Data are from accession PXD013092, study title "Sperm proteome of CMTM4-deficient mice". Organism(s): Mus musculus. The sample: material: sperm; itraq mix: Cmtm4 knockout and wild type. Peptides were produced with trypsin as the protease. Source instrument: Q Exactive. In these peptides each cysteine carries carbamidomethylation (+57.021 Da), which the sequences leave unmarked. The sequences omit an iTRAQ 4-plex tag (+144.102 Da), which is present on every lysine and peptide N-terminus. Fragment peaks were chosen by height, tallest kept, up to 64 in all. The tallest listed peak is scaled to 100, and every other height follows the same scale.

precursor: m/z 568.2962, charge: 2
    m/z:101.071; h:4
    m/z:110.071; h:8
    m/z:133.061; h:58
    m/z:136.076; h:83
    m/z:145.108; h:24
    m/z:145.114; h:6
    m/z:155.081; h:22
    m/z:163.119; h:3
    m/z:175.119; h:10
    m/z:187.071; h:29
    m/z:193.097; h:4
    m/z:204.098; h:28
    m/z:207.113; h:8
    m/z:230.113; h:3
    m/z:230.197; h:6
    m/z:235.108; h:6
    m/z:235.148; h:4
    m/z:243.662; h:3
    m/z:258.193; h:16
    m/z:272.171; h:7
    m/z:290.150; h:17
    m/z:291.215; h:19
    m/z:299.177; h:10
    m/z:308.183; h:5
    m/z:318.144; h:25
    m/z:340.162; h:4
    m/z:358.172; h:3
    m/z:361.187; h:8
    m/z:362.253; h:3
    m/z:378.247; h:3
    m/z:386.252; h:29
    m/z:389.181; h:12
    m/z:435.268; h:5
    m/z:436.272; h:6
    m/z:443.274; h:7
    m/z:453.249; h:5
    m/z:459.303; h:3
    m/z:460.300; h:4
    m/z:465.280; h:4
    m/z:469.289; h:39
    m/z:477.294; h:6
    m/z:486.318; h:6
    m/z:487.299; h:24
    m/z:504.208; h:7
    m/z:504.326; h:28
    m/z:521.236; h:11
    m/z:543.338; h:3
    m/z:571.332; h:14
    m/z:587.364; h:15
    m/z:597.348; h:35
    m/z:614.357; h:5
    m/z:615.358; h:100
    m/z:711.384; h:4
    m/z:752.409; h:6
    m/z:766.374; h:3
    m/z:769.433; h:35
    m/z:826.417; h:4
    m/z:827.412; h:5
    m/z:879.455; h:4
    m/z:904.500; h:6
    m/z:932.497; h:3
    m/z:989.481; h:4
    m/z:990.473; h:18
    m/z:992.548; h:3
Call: IQTQPGYAN (confident)
Modified residues: only the fixed ones
Molecular formula: C47[13C]3H78N13[15N]O16
Theoretical neutral mass: 1134.5791 Da
Precursor mass error: -1.1 ppm
Explained intensity: 72%
Bond coverage: 7 of 8
Taxon: Mus musculus
Observed mass: 1134.578 Da
Peptide ends: one end was not made by the enzyme
Order not fixed by the main ion series: P5-G6
Peak assignments:
- immonium Q, 101.071
- y1+, 133.061
- immonium Y, 136.076
- tag ion, 145.108
- int. PG, 155.081
- y2-NH3+, 187.071
- y2+, 204.098
- int. YA-CO, 207.113
- int. QT, 230.113
- a1+, 230.197
- int. YA, 235.108
- b1+, 258.193
- int. PGY, 318.144
- int. QTQ-H2O, 340.162
- int. QTQ, 358.172
- b2+, 386.252
- int. PGYA, 389.181
- a3+, 459.303
- b3-H2O+, 469.289
- b3+, 487.299
- y5-NH3+, 504.208
- y5+, 521.236
- a4+, 587.364
- b4-H2O+, 597.348
- b4+, 615.358
- b6-NH3+, 752.409
- b6+, 769.433
- a7+, 904.500
- b7+, 932.497